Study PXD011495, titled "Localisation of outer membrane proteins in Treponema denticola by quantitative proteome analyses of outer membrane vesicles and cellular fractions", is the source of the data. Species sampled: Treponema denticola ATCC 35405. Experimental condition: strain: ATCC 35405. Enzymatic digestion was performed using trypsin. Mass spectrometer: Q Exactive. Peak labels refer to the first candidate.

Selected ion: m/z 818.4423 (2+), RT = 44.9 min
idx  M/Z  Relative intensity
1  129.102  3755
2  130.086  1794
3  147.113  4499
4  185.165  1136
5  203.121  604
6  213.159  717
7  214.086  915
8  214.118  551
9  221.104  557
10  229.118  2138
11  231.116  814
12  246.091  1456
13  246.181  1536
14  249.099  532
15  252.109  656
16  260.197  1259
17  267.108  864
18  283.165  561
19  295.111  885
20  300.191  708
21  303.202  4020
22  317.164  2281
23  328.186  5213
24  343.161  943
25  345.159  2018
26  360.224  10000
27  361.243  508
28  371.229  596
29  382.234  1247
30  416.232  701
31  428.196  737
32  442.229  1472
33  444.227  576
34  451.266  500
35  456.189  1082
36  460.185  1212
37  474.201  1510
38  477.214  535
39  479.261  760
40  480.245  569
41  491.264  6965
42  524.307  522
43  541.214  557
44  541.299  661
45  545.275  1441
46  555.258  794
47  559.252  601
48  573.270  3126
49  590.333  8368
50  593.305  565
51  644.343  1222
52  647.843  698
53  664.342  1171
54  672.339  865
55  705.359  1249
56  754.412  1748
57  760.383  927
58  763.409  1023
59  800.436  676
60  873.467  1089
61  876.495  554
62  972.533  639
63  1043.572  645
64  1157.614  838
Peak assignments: 147.113 y1 | 129.102 y1-H2O | 130.086 y1-NH3 | 260.197 y2 | 664.342 b6 | 185.165 a2 | 873.467 y7 | 763.409 b7 | 760.383 y6 | 1157.614 y10 | 479.261 b4 | 213.159 b2 | 647.843 y11++ | 1043.572 y9 | 972.533 y8 | 371.229 y3-H2O | 593.305 b5 | 876.495 b8 | 451.266 a4
Candidate peptides:
1. VLEHNAVLNQEELK, 99%
Mods: none
Molecular formula: C71H118N20O24
Calculated monoisotopic mass: 1634.8628 Da
Matched intensity: 23%
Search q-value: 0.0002
Protein: Neutral zinc metallopeptidase (TDE_2163, Q73KQ4)
Protein's organism: Treponema denticola
Neutral mass: 1634.870 Da
Residues whose order the peaks leave open: V1-L2, N9-E12